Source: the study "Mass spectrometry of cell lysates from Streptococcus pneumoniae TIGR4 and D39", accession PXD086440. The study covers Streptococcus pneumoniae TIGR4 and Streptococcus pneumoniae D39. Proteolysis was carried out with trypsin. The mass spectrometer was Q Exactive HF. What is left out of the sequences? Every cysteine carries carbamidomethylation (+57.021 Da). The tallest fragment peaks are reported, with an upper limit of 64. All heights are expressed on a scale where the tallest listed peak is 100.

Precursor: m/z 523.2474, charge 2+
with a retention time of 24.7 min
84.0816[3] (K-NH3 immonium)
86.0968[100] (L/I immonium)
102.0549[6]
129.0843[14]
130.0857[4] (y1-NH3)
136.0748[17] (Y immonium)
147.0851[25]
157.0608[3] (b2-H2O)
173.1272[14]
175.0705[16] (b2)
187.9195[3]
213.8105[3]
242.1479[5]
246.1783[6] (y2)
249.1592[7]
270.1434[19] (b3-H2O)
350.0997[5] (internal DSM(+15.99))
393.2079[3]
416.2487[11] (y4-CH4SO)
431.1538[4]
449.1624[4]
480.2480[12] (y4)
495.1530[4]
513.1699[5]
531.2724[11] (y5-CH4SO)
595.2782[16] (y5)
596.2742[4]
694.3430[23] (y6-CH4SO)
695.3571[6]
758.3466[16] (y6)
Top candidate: SSIYDSM(+15.99)VK
Assignment confidence: secure
Formula: C44H72N10O17S
Monoisotopic mass: 1044.4798 Da
Error: +0.5 ppm
Protein: Dihydroxy-acid dehydratase (ilvD, Q04I44)
Location: 10-18
Species: Streptococcus pneumoniae